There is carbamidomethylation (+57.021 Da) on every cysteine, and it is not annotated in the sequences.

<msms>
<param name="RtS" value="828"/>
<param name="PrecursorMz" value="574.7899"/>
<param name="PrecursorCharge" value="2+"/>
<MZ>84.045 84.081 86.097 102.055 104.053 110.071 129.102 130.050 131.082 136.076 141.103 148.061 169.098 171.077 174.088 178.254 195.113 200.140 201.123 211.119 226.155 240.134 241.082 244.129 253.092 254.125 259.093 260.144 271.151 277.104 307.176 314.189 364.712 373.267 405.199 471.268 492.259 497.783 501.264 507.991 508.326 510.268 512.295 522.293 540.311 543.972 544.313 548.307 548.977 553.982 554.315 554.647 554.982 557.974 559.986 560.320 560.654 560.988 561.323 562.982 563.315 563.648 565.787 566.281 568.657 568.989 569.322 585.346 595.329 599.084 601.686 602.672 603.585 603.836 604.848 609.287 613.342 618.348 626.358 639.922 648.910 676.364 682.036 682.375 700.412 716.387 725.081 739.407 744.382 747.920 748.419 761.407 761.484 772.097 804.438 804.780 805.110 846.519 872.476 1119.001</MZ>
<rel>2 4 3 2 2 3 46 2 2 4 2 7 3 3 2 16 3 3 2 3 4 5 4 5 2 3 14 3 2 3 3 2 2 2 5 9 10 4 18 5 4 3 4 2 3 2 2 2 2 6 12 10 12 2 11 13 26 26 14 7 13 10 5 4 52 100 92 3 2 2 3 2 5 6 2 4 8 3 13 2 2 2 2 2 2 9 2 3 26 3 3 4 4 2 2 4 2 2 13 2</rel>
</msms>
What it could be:
1) NRLQTMKEE (prob. 99%)
Theoretical neutral mass: 1147.5656 Da | Bond coverage: 6 of 8 | Protein match: Prelamin-A/C (LMNA, P02545) | Measured neutral mass: 1147.565 Da | Residues whose order the peaks leave open: N1-R2, L3-Q4
Peaks accounted for:
imm. E-H2O 84.045
imm. K-NH3 84.081
imm. L/I 86.097
imm. E 102.055
imm. M 104.053
y1-H2O 130.050
y1 148.061
b2-NH3 254.125
y2-H2O 259.093
b2 271.151
y2 277.104
b5++ 307.176
y3 405.199
b8-H2O++ 492.259
b8++ 501.264
b4 512.295
prec-H2O++ 565.787
prec-NH3++ 566.281
a5 585.346
b5-H2O 595.329
b5 613.342
a6 716.387
b6 744.382
b7 872.476

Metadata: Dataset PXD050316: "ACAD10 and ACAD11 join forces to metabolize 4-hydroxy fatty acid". The sample under study is from Homo sapiens. The sample: material: cell lysate affinity pull-down; extract: anti-HA pull-down. Digest: Glu-C. Instrument: Orbitrap Fusion Lumos (fragmentation by HCD).